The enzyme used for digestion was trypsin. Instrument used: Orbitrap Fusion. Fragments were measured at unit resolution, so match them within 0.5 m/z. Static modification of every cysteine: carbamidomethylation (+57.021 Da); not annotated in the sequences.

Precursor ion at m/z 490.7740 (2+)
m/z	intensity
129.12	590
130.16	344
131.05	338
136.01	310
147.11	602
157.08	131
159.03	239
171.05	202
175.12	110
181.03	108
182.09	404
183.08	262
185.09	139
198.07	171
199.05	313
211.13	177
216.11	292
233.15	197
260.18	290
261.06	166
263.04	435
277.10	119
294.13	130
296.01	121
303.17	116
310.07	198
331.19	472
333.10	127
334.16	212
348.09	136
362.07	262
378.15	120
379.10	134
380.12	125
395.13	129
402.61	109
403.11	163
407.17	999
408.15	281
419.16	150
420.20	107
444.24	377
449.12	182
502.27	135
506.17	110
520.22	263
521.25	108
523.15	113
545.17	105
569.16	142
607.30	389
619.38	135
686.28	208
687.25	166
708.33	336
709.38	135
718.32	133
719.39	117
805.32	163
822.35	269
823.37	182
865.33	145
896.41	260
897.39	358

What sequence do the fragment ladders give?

Precursor m/z 490.7740, charge 2+, neutral mass 979.533 Da.

In the y series, reading runs from the C-terminus and begins at water plus a proton (19.018):
y1 147.11: +128.09 = K/Q
y2 260.18: +113.07 = L/I
y3 331.19: +71.01 = A
y4 444.24: +113.05 = L/I
y5 607.30: +163.06 = Y
y6 708.33: +101.03 = T
y7 822.35: +114.02 = N
What is left from the last y ion to MH+: 158.19 = perhaps A + S, or G + T (order unknown)

What the steps support is <158.19>NTYLAL(K/Q); they leave the rest open. I and L are not distinguished.

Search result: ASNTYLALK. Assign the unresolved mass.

The gap of 158.19 is AS, calculated 158.069.
The peptide's calculated mass is 979.534 Da.

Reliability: almost certain
Peak identities: {"y1": 147.11, "y2": 260.18, "y3": 331.19, "y4": 444.24, "y5": 607.30, "y6": 708.33, "y7": 822.35, "b2": 159.03, "y1-H2O": 129.12, "imm(Y)": 136.01, "y6+i": 709.38, "y7+i": 823.37}